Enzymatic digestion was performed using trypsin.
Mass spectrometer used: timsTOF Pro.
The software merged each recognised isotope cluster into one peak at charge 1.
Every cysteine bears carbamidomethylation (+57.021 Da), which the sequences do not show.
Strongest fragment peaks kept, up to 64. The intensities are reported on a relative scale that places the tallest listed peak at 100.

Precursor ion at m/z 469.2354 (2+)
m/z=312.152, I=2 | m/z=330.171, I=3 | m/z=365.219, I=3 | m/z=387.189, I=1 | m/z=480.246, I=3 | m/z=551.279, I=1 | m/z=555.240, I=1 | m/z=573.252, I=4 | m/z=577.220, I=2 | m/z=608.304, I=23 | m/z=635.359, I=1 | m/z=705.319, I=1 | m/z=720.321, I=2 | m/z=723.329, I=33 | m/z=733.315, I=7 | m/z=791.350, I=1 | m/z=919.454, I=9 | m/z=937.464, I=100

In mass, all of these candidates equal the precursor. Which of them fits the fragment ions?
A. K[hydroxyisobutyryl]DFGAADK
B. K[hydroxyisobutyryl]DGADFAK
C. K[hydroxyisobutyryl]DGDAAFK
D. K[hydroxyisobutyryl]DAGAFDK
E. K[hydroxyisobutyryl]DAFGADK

(B)
Totals of matched b and y ions: 4 for A, 10 for B, 8 for C, 5 for D and 4 for E.

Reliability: probable
Peak annotations: [(312.152, "b2-H2O"), (330.171, "b2"), (365.219, "y3"), (387.189, "b3"), (480.246, "y4"), (551.279, "y5"), (555.240, "b5-H2O"), (573.252, "b5"), (608.304, "y6"), (705.319, "y7-H2O"), (720.321, "b6"), (723.329, "y7"), (791.350, "b7"), (937.464, "p")]